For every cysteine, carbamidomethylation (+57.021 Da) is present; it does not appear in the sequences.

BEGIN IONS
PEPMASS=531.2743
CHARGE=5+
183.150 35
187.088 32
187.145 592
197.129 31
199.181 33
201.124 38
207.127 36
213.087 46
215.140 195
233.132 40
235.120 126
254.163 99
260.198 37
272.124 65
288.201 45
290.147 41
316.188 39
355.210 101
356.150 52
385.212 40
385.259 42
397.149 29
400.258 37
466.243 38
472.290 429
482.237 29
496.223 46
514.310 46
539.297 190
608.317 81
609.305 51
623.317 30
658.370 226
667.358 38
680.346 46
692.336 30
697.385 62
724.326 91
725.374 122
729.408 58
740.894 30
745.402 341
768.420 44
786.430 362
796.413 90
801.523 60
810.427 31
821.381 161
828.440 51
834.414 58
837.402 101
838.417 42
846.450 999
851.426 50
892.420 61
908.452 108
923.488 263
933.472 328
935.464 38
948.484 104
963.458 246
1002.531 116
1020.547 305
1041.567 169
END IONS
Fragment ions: 288.201 y2 +IR | 385.259 y3 +P | 729.408 y6 +SAW | 786.430 y7 +G | 923.488 y8 +H | 1020.547 y9 +P | 254.163 b2 +RP | 355.210 b3 +T | 539.297 b5 +PS | 725.374 b6 +W | 796.413 b7 +A | 768.420 y7-H2O | 1002.531 y9-H2O | 697.385 a6 | 397.149 int(SGDH)
Candidate: RPTPSWALSGDHVLDPHGSAWPIR
Chance of being right: 90%
Molecular formula: C120H178N36O33
Monoisotopic mass: 2651.3357 Da
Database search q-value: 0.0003
Observed mass: 2651.335 Da
Stretches of unproven order: R1-P2, P4-S5, L8-D15, S19-W21, I23-R24

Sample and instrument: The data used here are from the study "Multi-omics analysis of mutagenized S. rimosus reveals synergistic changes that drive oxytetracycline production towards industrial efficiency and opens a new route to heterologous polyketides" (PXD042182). The biological material was derived from Streptomyces rimosus subsp. rimosus. Experimental condition: material: cells. Digestion: trypsin. The instrument in this experiment was Q Exactive HF. Charge deconvolution was applied to those fragments whose charge was readable.